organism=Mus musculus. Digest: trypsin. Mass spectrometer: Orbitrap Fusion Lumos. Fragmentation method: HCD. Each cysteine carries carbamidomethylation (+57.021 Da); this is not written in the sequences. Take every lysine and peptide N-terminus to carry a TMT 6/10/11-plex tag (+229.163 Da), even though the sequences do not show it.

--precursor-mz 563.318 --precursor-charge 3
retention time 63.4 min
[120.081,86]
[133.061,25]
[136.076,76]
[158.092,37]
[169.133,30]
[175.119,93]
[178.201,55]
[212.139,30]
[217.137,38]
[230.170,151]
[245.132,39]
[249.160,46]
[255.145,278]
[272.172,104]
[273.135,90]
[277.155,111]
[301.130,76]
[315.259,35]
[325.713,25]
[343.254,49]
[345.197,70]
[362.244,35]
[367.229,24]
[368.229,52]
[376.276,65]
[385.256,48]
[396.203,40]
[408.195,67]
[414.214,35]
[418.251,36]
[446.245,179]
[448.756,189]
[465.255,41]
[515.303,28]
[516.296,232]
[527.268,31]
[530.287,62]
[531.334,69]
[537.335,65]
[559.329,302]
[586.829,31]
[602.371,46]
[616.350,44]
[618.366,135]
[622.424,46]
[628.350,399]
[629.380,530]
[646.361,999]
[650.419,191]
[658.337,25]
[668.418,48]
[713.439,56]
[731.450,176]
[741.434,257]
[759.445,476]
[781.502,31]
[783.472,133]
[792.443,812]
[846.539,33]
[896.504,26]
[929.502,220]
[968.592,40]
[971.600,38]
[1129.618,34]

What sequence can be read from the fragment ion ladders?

The precursor's neutral mass is 1686.932 Da, given m/z 563.318 and charge 3+.

The y series goes from the C-terminus, and its starting value is water plus a proton (19.018):
y1 175.119: +156.101 = R
y2 272.172: +97.053 = P
y3 385.256: +113.084 = L/I
y4 516.296: +131.040 = M
y5 629.380: +113.084 = L/I
y6 792.443: +163.063 = Y
y7 929.502: +137.059 = H
y9 1129.618: +200.116 = a gap consistent with L/I + S, or T + V
Intact peptide (MH+) less the final y ion: 558.32 = unidentified residues

From a start of one proton (1.007), the b ions read from the N-terminal end:
b1 345.197: +344.190 = D with the terminal +229.16
b2 446.245: +101.048 = T
b3 559.329: +113.084 = L/I
b4 646.361: +87.032 = S
b5 759.445: +113.084 = L/I
b6 896.504: +137.059 = H

The peptide in the match is DTLSIHYLMLPR, at 1686.933 Da by calculation. The ladders do not distinguish L from I.

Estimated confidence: firm, 99%
Peak annotations:
mz,ion
646.361,b(4)
792.443,y(6)
629.380,y(5)
759.445,b(5)
628.350,b(4)-H2O
559.329,b(3)
255.145,y(2)-NH3
741.434,b(5)-H2O
516.296,y(4)
929.502,y(7)
448.756,b(6)^2
446.245,b(2)
731.450,a(5)
230.170,intact tag
618.366,a(4)
277.155,int. YL
272.172,y(2)
175.119,y(1)
273.135,int. HY-CO
301.130,int. HY
136.076,imm. Y
345.197,b(1)
531.334,a(3)
408.195,int. YLM
530.287,b(7)^2
368.229,y(3)-NH3
385.256,y(3)
249.160,int. YL-CO
465.255,y(7)^2
245.132,int. LM
217.137,int. LM-CO
158.092,y(1)-NH3
418.251,a(2)
414.214,int. IHY
1129.618,y(9)
586.829,b(8)^2
896.504,b(6)